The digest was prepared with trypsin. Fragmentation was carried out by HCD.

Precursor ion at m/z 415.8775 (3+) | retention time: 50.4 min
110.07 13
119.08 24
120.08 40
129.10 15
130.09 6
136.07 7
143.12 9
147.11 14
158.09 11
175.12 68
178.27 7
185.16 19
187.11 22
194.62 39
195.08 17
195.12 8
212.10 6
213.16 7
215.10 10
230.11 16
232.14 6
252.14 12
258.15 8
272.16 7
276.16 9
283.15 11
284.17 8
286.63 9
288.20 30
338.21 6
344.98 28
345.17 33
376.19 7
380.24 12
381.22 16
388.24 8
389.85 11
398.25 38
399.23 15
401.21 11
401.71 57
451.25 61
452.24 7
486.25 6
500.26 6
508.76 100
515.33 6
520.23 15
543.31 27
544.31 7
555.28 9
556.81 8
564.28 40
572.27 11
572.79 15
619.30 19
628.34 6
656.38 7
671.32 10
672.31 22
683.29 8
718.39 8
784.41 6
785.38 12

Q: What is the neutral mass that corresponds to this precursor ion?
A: From (m/z − 1.00728) × 3 we get 1244.611 Da.

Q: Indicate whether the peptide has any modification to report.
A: Yes, the peptide is modified: deamidation on N8.

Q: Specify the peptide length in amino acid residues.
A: Length: 11 residues.

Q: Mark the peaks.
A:
- 175.12: y(1) +R
- 388.24: y(3) +GR
- 194.62: y(3)(2+)
- 252.14: y(4)(2+) +N[+0.9840]
- 345.17: y(6)(2+) +GE
- 401.71: y(7)(2+) +L
- 451.25: y(8)(2+) +V
- 508.76: y(9)(2+) +D
- 572.79: y(10)(2+) +Q
- 230.11: b(2) +TQ
- 158.09: y(1)-NH3
- 486.25: y(4)-NH3
- 671.32: y(6)-H2O
- 672.31: y(6)-NH3
- 784.41: y(7)-H2O
- 785.38: y(7)-NH3
- 564.28: y(10)-NH3(2+)
- 212.10: b(2)-H2O
- 185.16: int. VL-CO
- 187.11: int. DV-CO
- 213.16: int. VL
- 215.10: int. DV

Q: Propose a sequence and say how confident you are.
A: TQDVLGEN[+0.9840]GRR
Conf.: very strong, 99%

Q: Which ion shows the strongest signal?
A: The signal at m/z 508.76 corresponds to y(9)(2+), namely the last 9 residues (DVLGENGRR), charge 2+.

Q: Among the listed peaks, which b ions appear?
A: b2.

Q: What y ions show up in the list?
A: y1, y3, y4, y6, y7, y8, y9 and y10.

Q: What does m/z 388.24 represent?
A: m/z: 388.24 | Ion: y(3) | Description: the last 3 residues (GRR), charge 1+